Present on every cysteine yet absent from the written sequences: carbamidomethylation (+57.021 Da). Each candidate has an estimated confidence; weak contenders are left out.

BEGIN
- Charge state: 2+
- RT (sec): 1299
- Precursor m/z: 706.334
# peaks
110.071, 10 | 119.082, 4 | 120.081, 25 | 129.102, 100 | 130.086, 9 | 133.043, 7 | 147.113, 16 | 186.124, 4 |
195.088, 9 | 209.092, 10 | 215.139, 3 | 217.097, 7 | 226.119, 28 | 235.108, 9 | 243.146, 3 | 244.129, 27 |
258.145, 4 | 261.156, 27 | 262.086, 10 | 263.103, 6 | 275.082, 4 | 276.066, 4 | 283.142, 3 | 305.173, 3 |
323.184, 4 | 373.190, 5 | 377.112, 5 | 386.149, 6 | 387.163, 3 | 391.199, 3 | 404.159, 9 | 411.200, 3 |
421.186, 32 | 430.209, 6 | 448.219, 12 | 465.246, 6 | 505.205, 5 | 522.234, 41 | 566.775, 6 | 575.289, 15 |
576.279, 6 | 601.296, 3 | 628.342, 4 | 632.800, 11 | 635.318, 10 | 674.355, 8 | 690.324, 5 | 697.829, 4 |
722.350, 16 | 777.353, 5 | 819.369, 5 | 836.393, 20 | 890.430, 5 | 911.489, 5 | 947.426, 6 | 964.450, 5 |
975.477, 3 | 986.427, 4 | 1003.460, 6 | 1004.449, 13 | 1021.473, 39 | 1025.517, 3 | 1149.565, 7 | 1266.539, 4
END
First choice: FDKGQNSLTCNK (high)
PTMs: only the fixed ones
Chemical formula: C58H94N18O21S
Monoisotopic mass: 1410.6562 Da
Matched intensity: 79%
Organism: Homo sapiens
Precursor neutral mass: 1410.653 Da
Residues whose order the peaks leave open: none
Annotation: 120.081 (imm F) | 129.102 (y1-H2O) | 130.086 (y1-NH3) | 133.043 (imm C(cam)) | 147.113 (y1) | 186.124 (internal KG) | 215.139 (internal LT) | 235.108 (a2) | 243.146 (y2-H2O) | 244.129 (y2-NH3) | 261.156 (y2) | 262.086 (internal TC) | 263.103 (b2) | 275.082 (internal CN) | 373.190 (b3-H2O) | 387.163 (internal GQNS) | 391.199 (b3) | 404.159 (y3-NH3) | 421.186 (y3) | 430.209 (b4-H2O) | 448.219 (b4) | 505.205 (y4-NH3) | 522.234 (y4) | 566.775 (y10-NH3++) | 575.289 (y10++) | 576.279 (b5) | 632.800 (y11++) | 635.318 (y5) | 690.324 (b6) | 722.350 (y6) | 777.353 (b7) | 819.369 (y7-NH3) | 836.393 (y7) | 890.430 (b8) | 947.426 (y8-NH3) | 964.450 (y8) | 1003.460 (y9-H2O) | 1004.449 (y9-NH3) | 1021.473 (y9) | 1149.565 (y10)

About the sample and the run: Species sampled: Homo sapiens. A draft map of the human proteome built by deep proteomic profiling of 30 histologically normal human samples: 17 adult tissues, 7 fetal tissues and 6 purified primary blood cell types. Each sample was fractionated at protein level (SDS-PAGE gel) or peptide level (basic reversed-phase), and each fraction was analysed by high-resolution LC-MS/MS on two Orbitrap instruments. Sample conditions: clinical group: histologically normal; time: adult; material: testis; extract: basic reversed-phase peptide fractionation; method: basic reversed-phase fractionation, LTQ Orbitrap Elite; fraction: 23. The proteins were cleaved with trypsin. Fragmentation method: HCD.